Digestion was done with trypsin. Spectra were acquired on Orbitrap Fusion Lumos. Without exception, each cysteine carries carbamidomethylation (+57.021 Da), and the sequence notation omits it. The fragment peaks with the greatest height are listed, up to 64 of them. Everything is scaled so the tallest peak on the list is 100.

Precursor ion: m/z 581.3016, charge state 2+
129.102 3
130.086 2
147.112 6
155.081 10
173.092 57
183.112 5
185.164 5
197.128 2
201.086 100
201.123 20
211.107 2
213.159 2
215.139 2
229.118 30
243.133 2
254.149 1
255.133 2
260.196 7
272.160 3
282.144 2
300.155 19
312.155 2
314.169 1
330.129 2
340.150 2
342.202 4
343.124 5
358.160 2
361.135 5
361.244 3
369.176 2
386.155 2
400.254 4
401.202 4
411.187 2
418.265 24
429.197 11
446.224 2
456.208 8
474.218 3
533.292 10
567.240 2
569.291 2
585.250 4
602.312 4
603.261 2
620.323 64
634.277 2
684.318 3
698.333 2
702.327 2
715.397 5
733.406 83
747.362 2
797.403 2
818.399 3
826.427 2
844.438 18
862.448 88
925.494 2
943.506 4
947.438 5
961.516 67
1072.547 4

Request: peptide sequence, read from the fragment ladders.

Precursor m/z 581.3016 at 2+ works out to 1160.589 Da neutral mass.

y ions read from the C-terminal end; the starting point is water plus a proton (19.018):
y1 147.112: +128.094 = K
y2 260.196: +113.084 = L/I
y3 361.244: +101.048 = T
y4 418.265: +57.021 = G
y5 533.292: +115.027 = D
y6 620.323: +87.031 = S
y7 733.406: +113.083 = L/I
y8 862.448: +129.042 = E
y9 961.516: +99.068 = V
Gap between the last y ion and the whole peptide (MH+): 200.08 = a gap that fits A + E (order open)

Starting from a proton (1.007), the b series reads from the N-terminus:
b2 201.086: +200.079 = a gap that fits A + E (order open)
b3 300.155: +99.069 = V
b4 429.197: +129.042 = E

So far the sequence reads [200.079 Da]VELSDGTLK, with masses in place of the unread parts. Any L could be I.

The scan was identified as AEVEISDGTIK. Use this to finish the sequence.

200.079 = AE (calculated 200.080)
Calculated mass 1160.592 Da; observed 1160.589 Da.

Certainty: 99%
Ion assignments: y1-18 (129.102); y1-17 (130.086); y1 (147.112); a2 (173.092); internal-IS-18 (183.112); internal-TI-18 (197.128); b2 (201.086); internal-IS (201.123); internal-EV-18 (211.107); internal-TI (215.139); internal-EV (229.118); internal-EI (243.133); y2 (260.196); a3 (272.160); b3-18 (282.144); b3 (300.155); internal-EVE-18 (340.150); internal-EVE (358.160); internal-SDGT (361.135); y3 (361.244); y4-18 (400.254); a4 (401.202); b4-18 (411.187); y4 (418.265); b4 (429.197); y5 (533.292); y6-18 (602.312); y6 (620.323); y7-18 (715.397); y7 (733.406); y8-18 (844.438); y8 (862.448); y9-18 (943.506); y9 (961.516); y10-18 (1072.547)
Probable co-eluting peptide: VLEALETNDR/2 at m/z 580.30, with b2 (213.159); b3 (342.202); y5 (634.277); y6 (747.362); y7 (818.399); y8 (947.438)